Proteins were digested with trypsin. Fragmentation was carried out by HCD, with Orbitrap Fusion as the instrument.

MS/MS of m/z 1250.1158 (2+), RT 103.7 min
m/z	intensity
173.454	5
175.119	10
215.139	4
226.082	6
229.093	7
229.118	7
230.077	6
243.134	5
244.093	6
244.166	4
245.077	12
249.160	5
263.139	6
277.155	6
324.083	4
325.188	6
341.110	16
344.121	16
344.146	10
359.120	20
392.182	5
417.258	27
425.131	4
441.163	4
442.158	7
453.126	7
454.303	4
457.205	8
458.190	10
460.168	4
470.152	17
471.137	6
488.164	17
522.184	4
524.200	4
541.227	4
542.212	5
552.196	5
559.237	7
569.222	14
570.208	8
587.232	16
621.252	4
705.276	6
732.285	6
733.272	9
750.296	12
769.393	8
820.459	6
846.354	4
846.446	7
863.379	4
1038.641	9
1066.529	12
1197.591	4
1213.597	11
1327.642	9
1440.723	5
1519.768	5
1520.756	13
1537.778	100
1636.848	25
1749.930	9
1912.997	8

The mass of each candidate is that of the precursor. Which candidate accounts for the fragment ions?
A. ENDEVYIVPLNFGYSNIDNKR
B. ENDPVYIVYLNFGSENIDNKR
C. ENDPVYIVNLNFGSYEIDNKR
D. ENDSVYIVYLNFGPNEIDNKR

Option A: ENDEVYIVPLNFGYSNIDNKR. Matching the b and y ions to the spectrum gives 18 for A, 4 for B, 4 for C and 4 for D.

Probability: 99%
Ion assignments: y13 (1537.778); y3 (417.258); y14 (1636.848); b3 (359.120); b4 (488.164); b4-H2O (470.152); b5 (587.232); b3-H2O (341.110); b5-H2O (569.222); y13-NH3 (1520.756); y9 (1066.529); b6 (750.296); DE internal (245.077); y10 (1213.597); y1 (175.119); NDEV internal (458.190); DEV internal (344.146); b6-NH3 (733.272); y11 (1327.642); y15 (1749.930); NIDN internal (457.205); b5-NH3 (570.208); y13++ (769.393); y16 (1912.997); y7 (846.446); a5 (559.237); EV internal (229.118); ND internal (230.077); b6-H2O (732.285); b2-H2O (226.082); b2 (244.093); PLN internal (325.188); YI internal (277.155); VY internal (263.139); b4-NH3 (471.137); y13-H2O (1519.768); EVY internal (392.182); YI-CO internal (249.160); y12 (1440.723); b7-NH3 (846.354); b7 (863.379); a4 (460.168)